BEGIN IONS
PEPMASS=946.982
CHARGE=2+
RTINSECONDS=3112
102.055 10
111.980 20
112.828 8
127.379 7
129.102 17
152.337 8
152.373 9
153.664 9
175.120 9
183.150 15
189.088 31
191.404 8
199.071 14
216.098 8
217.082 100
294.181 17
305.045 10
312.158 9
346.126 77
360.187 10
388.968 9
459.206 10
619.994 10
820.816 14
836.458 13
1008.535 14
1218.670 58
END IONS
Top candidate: SEEISEPITAGSEVAVFK (confidence 90%)
Formula: C83H133N19O31; Calculated mass: 1891.9415 Da; Share of listed intensity explained: 71%; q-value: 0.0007; Protein: Lipoprotein (TPE_2011, S5ZVZ0); Precursor neutral mass: 1891.949 Da; Order taken from the database: S1-E2, S5-E6, P7-I8, T9-A10, G11-V16, F17-K18
Annotated peaks: b2 = 217.082, b3 = 346.126, y12 = 1218.670, a2 = 189.088, y2 = 294.181, y1-H2O = 129.102, y10 = 1008.535, b2-H2O = 199.071, y8 = 836.458, immonium E = 102.055, b4 = 459.206, int. AGS = 216.098

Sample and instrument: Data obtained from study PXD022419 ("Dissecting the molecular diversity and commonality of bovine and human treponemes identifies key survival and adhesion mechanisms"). Proteolysis: trypsin. The measurements were made on Q Exactive.